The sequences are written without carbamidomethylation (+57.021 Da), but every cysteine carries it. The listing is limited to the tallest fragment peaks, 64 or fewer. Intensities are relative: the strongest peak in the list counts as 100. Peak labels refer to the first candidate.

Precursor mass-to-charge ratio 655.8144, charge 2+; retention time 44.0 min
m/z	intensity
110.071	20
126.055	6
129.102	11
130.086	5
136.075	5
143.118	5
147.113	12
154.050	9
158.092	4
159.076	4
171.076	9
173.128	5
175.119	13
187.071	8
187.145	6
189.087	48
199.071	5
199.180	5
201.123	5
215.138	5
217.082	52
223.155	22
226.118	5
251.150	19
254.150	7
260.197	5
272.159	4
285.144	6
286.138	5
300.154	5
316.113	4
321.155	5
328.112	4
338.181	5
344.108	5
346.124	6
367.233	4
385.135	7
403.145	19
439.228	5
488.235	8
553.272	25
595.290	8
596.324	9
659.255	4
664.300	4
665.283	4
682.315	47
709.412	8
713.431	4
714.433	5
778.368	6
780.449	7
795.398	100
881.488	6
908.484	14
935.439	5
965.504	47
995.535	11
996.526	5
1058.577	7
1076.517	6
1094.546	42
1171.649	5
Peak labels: {"y1+": 175.119, "y2+": 338.181, "y3+": 439.228, "y4+": 553.272, "y5+": 682.315, "y6+": 795.398, "y7+": 908.484, "y8+": 965.504, "y9+": 1094.546, "b2+": 217.082, "b3+": 346.124, "b4+": 403.145, "y1-NH3+": 158.092, "y2-NH3+": 321.155, "y5-H2O+": 664.300, "y5-NH3+": 665.283, "y6-NH3+": 778.368, "b2-H2O+": 199.071, "b3-H2O+": 328.112, "b4-H2O+": 385.135, "a2+": 189.087, "int. EG-CO": 159.076, "int. EG": 187.071, "int. EGI": 300.154, "int. EEG": 316.113, "Imm-Y": 136.075}
Leading candidate: SEEGIIENTYR
Reliability: 99%
Elemental formula: C55H87N15O22; Theoretical neutral mass: 1309.6150 Da; Mass error: -0.6 ppm; Share of listed intensity explained: 63%; Measured neutral mass: 1309.614 Da; Residues the ladder does not order: S1-E2

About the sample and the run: The biological source of the sample is Homo sapiens. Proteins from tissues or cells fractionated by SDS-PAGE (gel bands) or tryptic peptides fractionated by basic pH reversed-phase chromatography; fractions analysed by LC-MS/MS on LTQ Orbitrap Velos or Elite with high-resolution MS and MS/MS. Sample details: clinical group: histologically normal; time: adult; material: B cells; extract: basic reversed-phase peptide fractionation; method: basic reversed-phase fractionation, LTQ Orbitrap Elite; fraction: 16. Precursors were fragmented using HCD.